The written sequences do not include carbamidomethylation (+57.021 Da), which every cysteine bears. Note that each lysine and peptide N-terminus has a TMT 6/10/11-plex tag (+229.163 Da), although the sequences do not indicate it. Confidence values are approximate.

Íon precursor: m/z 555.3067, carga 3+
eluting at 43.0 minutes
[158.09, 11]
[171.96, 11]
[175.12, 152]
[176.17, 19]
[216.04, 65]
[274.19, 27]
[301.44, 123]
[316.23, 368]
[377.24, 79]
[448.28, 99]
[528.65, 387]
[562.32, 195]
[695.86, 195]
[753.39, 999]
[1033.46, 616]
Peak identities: {"y1": 175.12, "y2": 274.19, "y3++": 316.23, "b1": 377.24, "b2": 448.28, "b3": 562.32, "b6": 1033.46, "b7++": 695.86, "y1-NH3": 158.09, "Imm-Y(ph)": 216.04}
Proposed peptide: FANY[Phospho]IDKVR [99%]
Chemical formula: C68[13C]8H121N16[15N]2O21P; Theoretical neutral mass: 1662.8900 Da; Cleavages seen: 6 of 8; Protein match: Vimentin (VIM, P08670); Position in protein: 114-122; Measured neutral mass: 1662.898 Da

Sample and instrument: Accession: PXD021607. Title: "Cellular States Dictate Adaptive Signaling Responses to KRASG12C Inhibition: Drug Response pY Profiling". The sample originates from Homo sapiens. Sample details: material: KRAS G12C lung cancer cell lines; genotype: KRAS G12C; extract: phosphotyrosine peptide enrichment (anti-pY-1000 and IMAC). Peptides were produced with trypsin as the protease. Spectra were acquired on Q Exactive.